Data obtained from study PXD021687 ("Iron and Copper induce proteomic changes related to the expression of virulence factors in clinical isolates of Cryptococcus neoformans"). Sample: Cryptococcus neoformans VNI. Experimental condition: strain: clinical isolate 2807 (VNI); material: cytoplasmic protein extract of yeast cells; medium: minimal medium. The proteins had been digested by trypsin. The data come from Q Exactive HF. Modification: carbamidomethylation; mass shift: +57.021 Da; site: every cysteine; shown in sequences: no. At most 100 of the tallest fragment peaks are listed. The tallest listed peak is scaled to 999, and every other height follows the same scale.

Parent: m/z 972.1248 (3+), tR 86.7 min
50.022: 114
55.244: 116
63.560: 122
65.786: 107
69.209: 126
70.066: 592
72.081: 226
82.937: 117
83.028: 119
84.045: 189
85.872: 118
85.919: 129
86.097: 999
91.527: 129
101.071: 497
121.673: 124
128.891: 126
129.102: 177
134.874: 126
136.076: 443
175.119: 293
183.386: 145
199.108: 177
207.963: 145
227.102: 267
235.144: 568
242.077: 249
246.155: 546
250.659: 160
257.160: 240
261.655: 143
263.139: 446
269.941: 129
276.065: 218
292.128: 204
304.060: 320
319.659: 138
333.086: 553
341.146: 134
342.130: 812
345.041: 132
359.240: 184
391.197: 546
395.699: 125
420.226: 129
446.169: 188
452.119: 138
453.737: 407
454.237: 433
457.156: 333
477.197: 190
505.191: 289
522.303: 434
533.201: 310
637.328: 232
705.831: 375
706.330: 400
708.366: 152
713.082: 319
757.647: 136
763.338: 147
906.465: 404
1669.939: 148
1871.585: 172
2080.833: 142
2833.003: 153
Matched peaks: 175.119 = y1 | 246.155 = y2 | 359.240 = y3 | 522.303 = y4 | 261.655 = y4²⁺ | 637.328 = y5 | 708.366 = y6 | 906.465 = y8 | 453.737 = y8²⁺ | 705.831 = y12²⁺ | 763.338 = y13²⁺ | 263.139 = b2 | 391.197 = b3 | 235.144 = a2 | 199.108 = internal-PT | 227.102 = internal-PE | 257.160 = internal-QK | 276.065 = internal-CD | 292.128 = internal-YQ | 333.086 = internal-GCD | 341.146 = internal-PDQ | 342.130 = internal-DPE | 420.226 = internal-YQK | 446.169 = internal-IGCD | 457.156 = internal-DPED | 477.197 = internal-DYPT | 505.191 = internal-PEDY | 70.066 = Imm-P | 72.081 = Imm-V | 84.045 = Imm-E-H2O | 86.097 = Imm-L/I | 101.071 = Imm-Q | 136.076 = Imm-Y | 454.237 = y8²⁺+i | 706.330 = y12²⁺+i
Rank 1: VYQKPDQISIGCDPEDYPTADYIAR (90%)
Modifications: only the fixed ones; Formula: C128H192N32O44S; Theoretical neutral mass: 2913.3491 Da; Matched intensity: 72%; Bond coverage: 11 of 24; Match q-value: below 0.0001; Protein match: Glucosidase (CNAG_00897, J9VLU5); Protein positions: 569-593; Taxon: Cryptococcus neoformans; Residues whose order the peaks leave open: V1-Y2, K4-C12, P14-Y17, P18-T19